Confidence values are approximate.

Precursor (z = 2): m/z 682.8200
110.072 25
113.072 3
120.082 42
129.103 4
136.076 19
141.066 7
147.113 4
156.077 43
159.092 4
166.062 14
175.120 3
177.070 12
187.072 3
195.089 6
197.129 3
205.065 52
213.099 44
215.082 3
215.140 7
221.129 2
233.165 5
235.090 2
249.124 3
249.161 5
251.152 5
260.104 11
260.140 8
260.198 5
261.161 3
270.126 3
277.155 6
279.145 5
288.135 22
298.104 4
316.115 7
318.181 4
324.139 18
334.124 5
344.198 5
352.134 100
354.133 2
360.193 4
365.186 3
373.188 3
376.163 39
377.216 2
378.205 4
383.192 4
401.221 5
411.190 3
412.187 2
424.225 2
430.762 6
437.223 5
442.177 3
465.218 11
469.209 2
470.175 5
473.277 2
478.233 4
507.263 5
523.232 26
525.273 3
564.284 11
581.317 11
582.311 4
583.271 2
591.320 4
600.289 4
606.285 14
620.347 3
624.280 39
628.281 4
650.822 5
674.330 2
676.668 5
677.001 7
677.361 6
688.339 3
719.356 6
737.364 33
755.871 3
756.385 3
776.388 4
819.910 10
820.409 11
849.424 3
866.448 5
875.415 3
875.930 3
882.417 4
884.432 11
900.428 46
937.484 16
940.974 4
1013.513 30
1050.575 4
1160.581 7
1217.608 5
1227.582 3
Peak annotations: 156.077 -> y1+ +H, 213.099 -> y2+ +G, 376.163 -> y3+ +Y, 523.232 -> y4+ +F, 624.280 -> y5+ +T, 737.364 -> y6+ +L, 900.428 -> y7+ +Y, 1013.513 -> y8+ +L, 507.263 -> y8++, 1160.581 -> y9+ +F, 1217.608 -> y10+ +G, 205.065 -> b2+ +M[Oxidation]G, 352.134 -> b3+ +F, 465.218 -> b4+ +L, 628.281 -> b5+ +Y, 195.089 -> y2-H2O+, 719.356 -> y6-H2O+, 882.417 -> y7-H2O+, 141.066 -> b2-CH4SO+, 288.135 -> b3-CH4SO+, 334.124 -> b3-H2O+, 401.221 -> b4-CH4SO+, 564.284 -> b5-CH4SO+, 177.070 -> a2+, 324.139 -> a3+, 437.223 -> a4+, 600.289 -> a5+, 650.822 -> parent-CH4SO++, 197.129 -> internal LT-H2O, 215.140 -> internal LT, 221.129 -> internal TF-CO, 233.165 -> internal FL-CO, 249.124 -> internal TF, 249.161 -> internal LY-CO, 261.161 -> internal FL, 277.155 -> internal LY, 318.181 -> internal GFL, 360.193 -> internal YLT-H2O, 378.205 -> internal YLT, 412.187 -> internal TFY, 424.225 -> internal FLY, 469.209 -> internal TFYG, 525.273 -> internal YLTF, 110.072 -> immonium H, 120.082 -> immonium F, 136.076 -> immonium Y
Proposed peptide: M[Oxidation]GFLYLTFYGH
P(correct): 99%
Mods: oxidation on M1
Molecular formula: C67H89N13O16S
Calculated mass: 1363.6271 Da
Precursor mass error: -1.2 ppm
Matched intensity: 73%
Protein match: Gamma-butyrobetaine dioxygenase (BBOX1, O75936)
Location: 169-179
Taxon: Homo sapiens
Residues whose order the peaks leave open: none

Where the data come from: The material is from Homo sapiens. The data were collected using HCD fragmentation.